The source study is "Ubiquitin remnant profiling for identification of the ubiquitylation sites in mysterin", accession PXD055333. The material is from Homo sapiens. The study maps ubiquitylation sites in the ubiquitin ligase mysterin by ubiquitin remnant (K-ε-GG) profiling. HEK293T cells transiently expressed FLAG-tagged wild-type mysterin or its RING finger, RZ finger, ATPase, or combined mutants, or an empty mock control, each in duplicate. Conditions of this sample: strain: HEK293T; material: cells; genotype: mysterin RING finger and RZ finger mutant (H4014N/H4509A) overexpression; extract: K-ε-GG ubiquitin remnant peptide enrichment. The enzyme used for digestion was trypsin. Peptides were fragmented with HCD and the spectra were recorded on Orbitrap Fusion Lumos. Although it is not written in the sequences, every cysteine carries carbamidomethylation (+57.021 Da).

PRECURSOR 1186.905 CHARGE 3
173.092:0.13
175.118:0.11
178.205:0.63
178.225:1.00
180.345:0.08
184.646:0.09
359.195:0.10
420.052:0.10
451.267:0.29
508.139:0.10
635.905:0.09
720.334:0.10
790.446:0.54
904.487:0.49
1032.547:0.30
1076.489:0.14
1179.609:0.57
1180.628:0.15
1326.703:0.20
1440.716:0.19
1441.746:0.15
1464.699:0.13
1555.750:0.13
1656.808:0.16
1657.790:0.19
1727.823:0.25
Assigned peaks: 175.118 = y1+ +R | 451.267 = y3+ +YI | 790.446 = y6+ +PEL | 904.487 = y7+ +N | 1032.547 = y8+ +Q | 1179.609 = y9+ +F | 1326.703 = y10+ +F | 1440.716 = y11+ +N | 1555.750 = y12+ +D | 1656.808 = y13+ +T | 1727.823 = y14+ +A | 173.092 = b2+ +TA | 359.195 = b4+ +VS | 1076.489 = b10+
Candidate: TAVSCLSQNDWK(gg)LDVATDNFFQNPELYIR - 0.99
Modified residues: a diglycine remnant of ubiquitin on K12
Formula: C157H236N42O51S
Calculated monoisotopic mass: 3557.6885 Da
Intensity explained: 56%
Species: Homo sapiens
Measured neutral mass: 3557.693 Da